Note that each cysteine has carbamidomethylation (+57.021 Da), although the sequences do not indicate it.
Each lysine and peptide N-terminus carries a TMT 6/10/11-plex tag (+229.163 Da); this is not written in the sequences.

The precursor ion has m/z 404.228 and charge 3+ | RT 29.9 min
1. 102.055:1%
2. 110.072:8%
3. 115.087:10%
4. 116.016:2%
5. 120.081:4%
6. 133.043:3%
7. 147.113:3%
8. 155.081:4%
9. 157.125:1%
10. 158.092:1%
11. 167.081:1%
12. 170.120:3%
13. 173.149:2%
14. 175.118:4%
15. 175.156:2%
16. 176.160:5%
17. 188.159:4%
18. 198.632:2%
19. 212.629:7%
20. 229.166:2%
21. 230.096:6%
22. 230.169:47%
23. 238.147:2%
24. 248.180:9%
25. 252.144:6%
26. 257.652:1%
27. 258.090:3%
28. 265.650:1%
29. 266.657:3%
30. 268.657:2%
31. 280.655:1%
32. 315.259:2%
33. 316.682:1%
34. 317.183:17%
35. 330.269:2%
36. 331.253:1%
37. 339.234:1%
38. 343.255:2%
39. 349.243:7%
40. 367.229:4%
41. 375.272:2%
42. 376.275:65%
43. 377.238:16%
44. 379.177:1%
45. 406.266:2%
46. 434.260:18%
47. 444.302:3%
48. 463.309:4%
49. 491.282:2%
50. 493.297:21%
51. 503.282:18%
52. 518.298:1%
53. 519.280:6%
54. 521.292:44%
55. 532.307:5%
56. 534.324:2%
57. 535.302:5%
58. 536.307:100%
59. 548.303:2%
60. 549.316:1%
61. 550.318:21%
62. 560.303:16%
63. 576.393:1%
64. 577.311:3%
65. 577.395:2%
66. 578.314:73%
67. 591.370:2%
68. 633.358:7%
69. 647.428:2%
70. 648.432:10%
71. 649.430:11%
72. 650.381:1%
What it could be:
1) FGSGPCK (99%)
Theoretical neutral mass: 1209.6582 Da | Share of listed intensity explained: 76% | Bonds covered: 6 of 6
Fragment annotation: y2+ 536.307 | b4+ 578.314 | y1+ 376.275 | whole tag 230.169 | b3+ 521.292 | a3+ 493.297 | a4+ 550.318 | b2+ 434.260 | b3-H2O+ 503.282 | y3++ 317.183 | b1+ 377.238 | b4-H2O+ 560.303 | y3+ 633.358 | a1+ 349.243 | y2-NH3+ 519.280 | internal PC-CO 230.096 | imm. F 120.081 | internal GP 155.081 | imm. C(cam) 133.043 | internal PC 258.090 | a2+ 406.266 | y2++ 268.657 | y2-H2O+ 518.298

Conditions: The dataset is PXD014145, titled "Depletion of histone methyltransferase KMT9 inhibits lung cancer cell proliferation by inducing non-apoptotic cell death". Source organism: Homo sapiens. Conditions of this sample: strain: A549; material: cells; time: 3 days after transfection; medium: DMEM with 10% fetal calf serum; mixed conditions: siControl and siKMT9alpha knock-down, 4 replicates each. Peptides were generated by digestion with trypsin. Fragmentation was carried out by HCD, with Q Exactive as the instrument.